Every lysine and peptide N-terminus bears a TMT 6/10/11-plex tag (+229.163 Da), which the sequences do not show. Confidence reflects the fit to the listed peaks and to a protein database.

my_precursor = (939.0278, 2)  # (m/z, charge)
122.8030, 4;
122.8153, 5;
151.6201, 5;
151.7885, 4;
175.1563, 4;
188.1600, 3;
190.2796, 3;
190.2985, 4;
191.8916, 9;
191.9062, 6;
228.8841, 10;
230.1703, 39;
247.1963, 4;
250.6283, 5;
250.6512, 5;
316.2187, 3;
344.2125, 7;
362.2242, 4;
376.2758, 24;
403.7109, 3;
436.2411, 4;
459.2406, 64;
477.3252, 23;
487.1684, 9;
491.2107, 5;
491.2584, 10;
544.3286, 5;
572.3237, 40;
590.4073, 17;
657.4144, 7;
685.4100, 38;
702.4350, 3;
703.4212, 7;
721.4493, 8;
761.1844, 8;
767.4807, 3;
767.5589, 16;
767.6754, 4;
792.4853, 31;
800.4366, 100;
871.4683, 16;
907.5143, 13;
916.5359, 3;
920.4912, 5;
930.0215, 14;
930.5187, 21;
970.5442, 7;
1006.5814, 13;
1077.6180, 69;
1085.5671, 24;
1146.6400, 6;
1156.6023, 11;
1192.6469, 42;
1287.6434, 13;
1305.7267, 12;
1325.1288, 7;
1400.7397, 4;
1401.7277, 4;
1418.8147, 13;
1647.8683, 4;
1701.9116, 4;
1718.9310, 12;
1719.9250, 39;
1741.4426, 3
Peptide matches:
- NDLLN[Deamidated]AVDAMLTK (confident, 99%)
Mods: deamidation on N5 | Molecular formula: C76[13C]8H143N17[15N]2O26S | Monoisotopic mass: 1876.0381 Da | Intensity explained: 74% | Bonds covered: 12 of 12 | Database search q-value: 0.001 | Neutral mass: 1876.041 Da | Order taken from the database: none
Peak annotations:
122.8030, 4 [?];
122.8153, 5 [?];
151.6201, 5 [?];
151.7885, 4 [?];
175.1563, 4 [?];
188.1600, 3 [?];
190.2796, 3 [?];
190.2985, 4 [?];
191.8916, 9 [?];
191.9062, 6 [?];
228.8841, 10 [?];
230.1703, 39 [tag ion];
247.1963, 4 [?];
250.6283, 5 [?];
250.6512, 5 [?];
316.2187, 3 [a1];
344.2125, 7 [b1];
362.2242, 4 [?];
376.2758, 24 [y1];
403.7109, 3 [?];
436.2411, 4 [?];
459.2406, 64 [b2];
477.3252, 23 [y2];
487.1684, 9 [?];
491.2107, 5 [?];
491.2584, 10 [?];
544.3286, 5 [a3];
572.3237, 40 [b3];
590.4073, 17 [y3];
657.4144, 7 [a4];
685.4100, 38 [b4];
702.4350, 3 [?];
703.4212, 7 [?];
721.4493, 8 [y4];
761.1844, 8 [?];
767.4807, 3 [?];
767.5589, 16 [?];
767.6754, 4 [?];
792.4853, 31 [y5];
800.4366, 100 [b5];
871.4683, 16 [b6];
907.5143, 13 [y6];
916.5359, 3 [?];
920.4912, 5 [?];
930.0215, 14 [parent-18^2];
930.5187, 21 [parent-17^2];
970.5442, 7 [b7];
1006.5814, 13 [y7];
1077.6180, 69 [y8];
1085.5671, 24 [b8];
1146.6400, 6 [?];
1156.6023, 11 [b9];
1192.6469, 42 [y9];
1287.6434, 13 [b10];
1305.7267, 12 [y10];
1325.1288, 7 [?];
1400.7397, 4 [b11];
1401.7277, 4 [?];
1418.8147, 13 [y11];
1647.8683, 4 [?];
1701.9116, 4 [?];
1718.9310, 12 [?];
1719.9250, 39 [?];
1741.4426, 3 [?]

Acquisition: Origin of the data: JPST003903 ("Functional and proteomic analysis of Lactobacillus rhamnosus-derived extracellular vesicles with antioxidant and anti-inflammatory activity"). Organism(s): Lacticaseibacillus rhamnosus. Recorded for this sample: strain: BS-Pro-8 (KCTC 15876BP); material: bacterial vesicles (extracellular vesicles and cell-derived vesicles, pooled); method: TMT 6-plex, nano-LC C18, Orbitrap Exploris 480; tmt channels: extracellular vesicles and cell-derived vesicles. Proteolysis was carried out with trypsin. Note that fragmentation was by HCD.